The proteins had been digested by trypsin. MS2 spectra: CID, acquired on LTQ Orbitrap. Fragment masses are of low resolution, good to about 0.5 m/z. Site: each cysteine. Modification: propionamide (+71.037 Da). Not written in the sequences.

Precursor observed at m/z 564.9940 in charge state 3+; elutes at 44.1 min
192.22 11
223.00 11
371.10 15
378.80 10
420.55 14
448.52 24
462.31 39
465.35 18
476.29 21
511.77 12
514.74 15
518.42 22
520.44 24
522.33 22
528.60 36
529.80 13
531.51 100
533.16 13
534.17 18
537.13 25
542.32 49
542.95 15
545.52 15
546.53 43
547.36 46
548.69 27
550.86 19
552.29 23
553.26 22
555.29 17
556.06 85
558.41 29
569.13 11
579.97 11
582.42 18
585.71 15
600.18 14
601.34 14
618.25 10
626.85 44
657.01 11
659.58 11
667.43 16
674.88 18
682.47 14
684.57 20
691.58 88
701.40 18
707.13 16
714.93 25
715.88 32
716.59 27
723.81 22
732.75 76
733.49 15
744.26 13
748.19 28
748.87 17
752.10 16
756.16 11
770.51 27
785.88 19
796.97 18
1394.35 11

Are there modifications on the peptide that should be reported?
Nope.

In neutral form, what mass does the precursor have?
The neutral mass is 1691.960 Da, from (m/z − 1.00728) × 3.

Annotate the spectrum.
y4 = 528.60; y8^2 = 462.31; y11^2 +DTL = 626.85; y12^2 +E = 691.58; y13^2 +I = 748.19; y14^3 +P = 531.51; b5 = 556.06; b7 +TL = 770.51

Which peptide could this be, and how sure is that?
TPIEDTLPGKLPQRK
Confidence: 99%

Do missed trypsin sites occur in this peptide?
Count: 2. Location: after K10 and R14.